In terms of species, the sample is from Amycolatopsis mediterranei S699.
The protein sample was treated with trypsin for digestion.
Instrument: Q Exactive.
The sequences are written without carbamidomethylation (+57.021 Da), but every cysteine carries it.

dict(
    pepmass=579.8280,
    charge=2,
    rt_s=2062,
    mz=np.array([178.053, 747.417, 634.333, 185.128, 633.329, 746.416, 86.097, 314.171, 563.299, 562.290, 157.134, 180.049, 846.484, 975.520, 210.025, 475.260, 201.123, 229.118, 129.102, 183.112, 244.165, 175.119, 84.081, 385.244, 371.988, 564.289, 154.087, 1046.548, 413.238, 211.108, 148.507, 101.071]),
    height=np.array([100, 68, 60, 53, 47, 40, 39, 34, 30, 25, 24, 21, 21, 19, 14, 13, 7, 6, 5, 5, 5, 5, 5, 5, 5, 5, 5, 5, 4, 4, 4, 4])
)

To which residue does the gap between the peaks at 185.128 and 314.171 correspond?
For a gap of 129.043, the match is glutamate (E), with residue mass 129.043.

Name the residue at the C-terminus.
That is arginine (R).

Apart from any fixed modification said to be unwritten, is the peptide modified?
No, nothing to report.

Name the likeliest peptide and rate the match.
LAEVLASGGVSR
Assignment confidence: secure, 99%

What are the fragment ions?
ion	m/z
Imm-L/I	86.10
a(2)	157.13
y(1)	175.12
b(2)	185.13
internal-EV-CO	201.12
internal-EV-H2O	211.11
internal-EV	229.12
b(3)	314.17
a(4)	385.24
b(4)	413.24
y(5)	475.26
y(6)	562.29
y(7)	633.33
y(8)	746.42

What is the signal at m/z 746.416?
m/z 746.416 is y(8): the last 8 residues (LASGGVSR), charge 1+.

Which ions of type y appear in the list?
y1, y5, y6, y7 and y8.

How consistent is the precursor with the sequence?
Calculation gives m/z 579.8275, hence an error of +0.9 ppm.

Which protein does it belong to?
6-deoxyerythronolide-B synthase (RAM_03175, A0A9R0NRA2), residues 488 to 499.